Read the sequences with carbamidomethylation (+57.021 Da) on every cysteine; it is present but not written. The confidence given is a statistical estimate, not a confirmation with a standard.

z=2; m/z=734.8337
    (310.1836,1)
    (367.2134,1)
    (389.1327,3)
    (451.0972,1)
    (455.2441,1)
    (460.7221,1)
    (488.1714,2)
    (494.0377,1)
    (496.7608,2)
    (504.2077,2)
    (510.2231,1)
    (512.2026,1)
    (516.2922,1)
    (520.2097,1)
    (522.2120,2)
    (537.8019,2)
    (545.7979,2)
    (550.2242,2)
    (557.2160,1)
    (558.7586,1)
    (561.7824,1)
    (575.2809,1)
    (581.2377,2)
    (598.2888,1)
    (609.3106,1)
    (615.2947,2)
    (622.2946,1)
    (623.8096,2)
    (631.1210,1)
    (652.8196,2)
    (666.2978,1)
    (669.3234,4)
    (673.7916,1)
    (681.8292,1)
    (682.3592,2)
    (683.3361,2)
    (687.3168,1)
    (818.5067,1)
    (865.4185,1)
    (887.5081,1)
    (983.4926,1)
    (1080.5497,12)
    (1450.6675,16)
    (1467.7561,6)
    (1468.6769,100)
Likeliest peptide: EGSDPAKDSQSGYK
Reliability: fairly high
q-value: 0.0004; Residues the ladder does not order: E1-S3, K7-D8, S9-G12, Y13-K14
Fragment matches: 310.18 = y2; 389.13 = b4; 557.22 = b6; 598.29 = y11^2; 669.32 = y6; 983.49 = y9; 1080.55 = y10

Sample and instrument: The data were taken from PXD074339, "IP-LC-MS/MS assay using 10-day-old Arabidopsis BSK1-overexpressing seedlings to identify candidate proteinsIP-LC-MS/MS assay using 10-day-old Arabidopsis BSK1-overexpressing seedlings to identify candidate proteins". Taxonomy: Arabidopsis thaliana. The study seeks proteins that interact with the kinase BSK1 in Arabidopsis. Recorded for this sample: material: seedlings; time: 10 days; extract: anti-GFP immunoprecipitation. Enzyme used for proteolysis: trypsin. These are CID spectra acquired on timsTOF Pro.